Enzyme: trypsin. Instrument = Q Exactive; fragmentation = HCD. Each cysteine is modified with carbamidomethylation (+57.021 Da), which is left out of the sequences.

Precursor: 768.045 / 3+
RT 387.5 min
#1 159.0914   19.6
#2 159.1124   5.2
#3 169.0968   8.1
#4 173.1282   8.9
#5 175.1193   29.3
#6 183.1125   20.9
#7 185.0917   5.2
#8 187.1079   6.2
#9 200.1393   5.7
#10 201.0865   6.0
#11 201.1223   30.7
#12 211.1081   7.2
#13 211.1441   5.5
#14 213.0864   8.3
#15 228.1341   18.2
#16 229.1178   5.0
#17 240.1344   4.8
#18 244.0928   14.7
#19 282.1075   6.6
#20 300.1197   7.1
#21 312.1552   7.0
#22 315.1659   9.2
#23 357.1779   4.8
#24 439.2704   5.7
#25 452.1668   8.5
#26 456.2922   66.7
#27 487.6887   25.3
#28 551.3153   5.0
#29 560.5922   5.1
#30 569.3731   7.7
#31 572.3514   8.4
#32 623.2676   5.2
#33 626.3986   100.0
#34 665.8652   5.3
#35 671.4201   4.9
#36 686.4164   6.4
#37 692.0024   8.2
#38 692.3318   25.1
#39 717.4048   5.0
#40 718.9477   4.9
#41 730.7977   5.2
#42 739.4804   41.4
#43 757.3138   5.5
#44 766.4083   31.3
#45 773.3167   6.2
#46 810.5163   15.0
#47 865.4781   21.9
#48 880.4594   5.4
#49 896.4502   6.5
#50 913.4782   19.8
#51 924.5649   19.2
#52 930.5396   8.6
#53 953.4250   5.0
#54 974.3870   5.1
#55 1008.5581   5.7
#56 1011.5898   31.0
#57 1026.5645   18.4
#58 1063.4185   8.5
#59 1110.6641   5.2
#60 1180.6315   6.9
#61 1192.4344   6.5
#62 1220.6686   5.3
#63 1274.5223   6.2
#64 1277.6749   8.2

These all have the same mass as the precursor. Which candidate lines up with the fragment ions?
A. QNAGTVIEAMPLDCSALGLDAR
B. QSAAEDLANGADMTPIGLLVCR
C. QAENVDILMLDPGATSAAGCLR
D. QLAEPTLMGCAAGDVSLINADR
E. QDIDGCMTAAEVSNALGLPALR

Answer: E

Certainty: 98%
Ion assignments:
int VS-CO 159.1124
int PA 169.0968
y1 175.1193
int VS 187.1079
int AE 201.0865
int DI-CO 201.1223
int LP 211.1441
int DI 229.1178
b2 244.0928
b3 357.1779
y4-NH3 439.2704
y4 456.2922
y5 569.3731
y6 626.3986
y7 739.4804
y8 810.5163
y9 924.5649
y10 1011.5898
b10 1063.4185
y11 1110.6641